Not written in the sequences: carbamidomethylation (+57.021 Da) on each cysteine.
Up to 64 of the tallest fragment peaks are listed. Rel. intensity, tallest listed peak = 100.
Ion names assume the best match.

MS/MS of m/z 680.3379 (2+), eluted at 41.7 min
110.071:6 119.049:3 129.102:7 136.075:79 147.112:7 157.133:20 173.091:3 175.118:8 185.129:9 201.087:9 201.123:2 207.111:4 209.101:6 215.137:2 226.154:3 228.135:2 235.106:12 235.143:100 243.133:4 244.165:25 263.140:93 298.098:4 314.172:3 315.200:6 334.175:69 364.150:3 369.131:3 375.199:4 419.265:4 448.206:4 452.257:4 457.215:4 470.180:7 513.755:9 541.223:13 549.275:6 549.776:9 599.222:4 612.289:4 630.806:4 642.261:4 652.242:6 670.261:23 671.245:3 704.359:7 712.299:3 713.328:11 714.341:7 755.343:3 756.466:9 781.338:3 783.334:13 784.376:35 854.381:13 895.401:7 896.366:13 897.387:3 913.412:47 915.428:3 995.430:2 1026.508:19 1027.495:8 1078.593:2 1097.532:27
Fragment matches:
m/z 235.14: a2
m/z 263.14: b2
m/z 136.08: imm(Y)
m/z 334.18: b3
m/z 913.41: y8
m/z 784.38: y7
m/z 1097.53: y10
m/z 244.17: y2
m/z 157.13: internal-AI-28
m/z 1026.51: y9
m/z 235.11: internal-YA
m/z 713.33: y6
m/z 185.13: internal-AI
m/z 201.09: internal-EA
m/z 513.76: y9(2+)
m/z 470.18: internal-ATCH
m/z 129.10: y1-18
m/z 895.40: y8-18
m/z 147.11: y1
m/z 549.28: y10(2+)
m/z 110.07: imm(H)
m/z 209.10: internal-HA
m/z 315.20: y3
m/z 612.29: y5
m/z 452.26: y4
m/z 298.10: internal-CH
m/z 448.21: y8-18(2+)
m/z 243.13: internal-IE
m/z 207.11: internal-YA-28
m/z 457.22: y8(2+)
m/z 630.81: y11(2+)
m/z 369.13: internal-CHA
m/z 314.17: internal-AIE
m/z 173.09: internal-AT
m/z 226.15: y2-18
m/z 215.14: internal-IE-28
ID: VYAIEATCHAPK 0.99
Chemical formula: C60H94N16O18S
Theoretical neutral mass: 1358.6653 Da
Error: -3.0 ppm
Intensity explained: 79%
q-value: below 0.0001

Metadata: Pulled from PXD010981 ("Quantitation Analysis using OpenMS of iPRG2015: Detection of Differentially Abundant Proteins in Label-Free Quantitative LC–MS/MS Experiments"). Derived from Saccharomyces cerevisiae. Sample conditions: strain: S288c (ATCC 204508); material: tryptic digest of whole cells with spiked-in protein digests; spike-in mixture: sample 1. The peptides come from proteins digested with trypsin. Mass spectrometer Q Exactive, fragmentation HCD.